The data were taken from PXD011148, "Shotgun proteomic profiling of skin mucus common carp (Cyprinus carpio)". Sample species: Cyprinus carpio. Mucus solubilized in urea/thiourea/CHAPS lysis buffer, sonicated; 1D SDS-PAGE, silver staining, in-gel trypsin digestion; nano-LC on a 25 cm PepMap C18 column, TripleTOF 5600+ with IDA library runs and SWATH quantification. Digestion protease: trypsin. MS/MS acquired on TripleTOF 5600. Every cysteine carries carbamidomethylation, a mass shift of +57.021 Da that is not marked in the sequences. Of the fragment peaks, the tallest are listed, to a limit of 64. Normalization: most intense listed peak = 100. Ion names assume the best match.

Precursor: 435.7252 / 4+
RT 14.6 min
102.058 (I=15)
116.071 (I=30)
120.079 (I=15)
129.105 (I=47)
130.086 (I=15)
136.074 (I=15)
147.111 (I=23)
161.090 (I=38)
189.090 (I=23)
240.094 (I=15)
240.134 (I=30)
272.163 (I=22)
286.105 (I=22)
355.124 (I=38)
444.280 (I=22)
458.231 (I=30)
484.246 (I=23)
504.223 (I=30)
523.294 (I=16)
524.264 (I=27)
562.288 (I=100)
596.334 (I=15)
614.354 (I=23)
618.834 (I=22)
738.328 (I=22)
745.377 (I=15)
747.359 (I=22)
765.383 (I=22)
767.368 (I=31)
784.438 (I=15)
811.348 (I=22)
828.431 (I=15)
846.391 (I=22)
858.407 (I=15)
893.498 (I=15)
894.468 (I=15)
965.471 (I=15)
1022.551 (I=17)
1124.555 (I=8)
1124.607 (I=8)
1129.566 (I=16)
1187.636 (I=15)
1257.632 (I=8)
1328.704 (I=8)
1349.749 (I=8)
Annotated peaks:
147.111  y1 +K
765.383  y6
562.288  y9++ +TEK
618.834  y10++ +I
1349.749  y11 +I
189.090  b2 +ST
504.223  b5 +SDI
130.086  y1-NH3
747.359  y6-H2O
161.090  a2
Proposed peptide: STSDIITEKKETEMK
Posterior probability: 0.90
Close rivals: none
Modifications: none
Molecular formula: C72H126N18O29S
Calculated monoisotopic mass: 1738.8659 Da
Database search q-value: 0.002
Order taken from the database: S1-T2, S3-D4, T7-K9, K10-M14